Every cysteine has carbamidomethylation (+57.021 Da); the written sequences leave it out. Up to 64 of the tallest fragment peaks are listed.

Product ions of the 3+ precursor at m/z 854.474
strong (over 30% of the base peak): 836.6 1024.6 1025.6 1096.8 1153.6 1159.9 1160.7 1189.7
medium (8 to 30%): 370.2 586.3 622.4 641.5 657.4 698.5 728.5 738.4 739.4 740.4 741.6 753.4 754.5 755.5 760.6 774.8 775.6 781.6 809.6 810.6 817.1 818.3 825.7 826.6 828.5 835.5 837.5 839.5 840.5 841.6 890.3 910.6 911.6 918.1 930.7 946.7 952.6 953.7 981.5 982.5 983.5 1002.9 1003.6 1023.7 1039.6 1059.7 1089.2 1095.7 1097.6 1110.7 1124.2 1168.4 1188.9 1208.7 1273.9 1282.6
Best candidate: NAALPILFAALLAEEPVEIQ(+0.98)NVPK, probability 0.50; else NAALPILFAALLAEEPVEIQN(+0.98)VPK, probability 0.45
Measured neutral mass: 2560.400 Da
Annotation for the first candidate:
- y5, 586.3
- y7, 828.5
- y9, 1024.6
- y10, 1153.6
- y11, 1282.6
- y20(2+), 1096.8
- y22(2+), 1188.9
- b4, 370.2
- b8, 840.5
- b11, 1095.7
- b12, 1208.7
- b22(2+), 1159.9
- y9 isotope, 1025.6

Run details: Cleaved with trypsin. Spectra were acquired on LTQ Orbitrap Velos. MS2 resolution: low (0.5 m/z tolerance).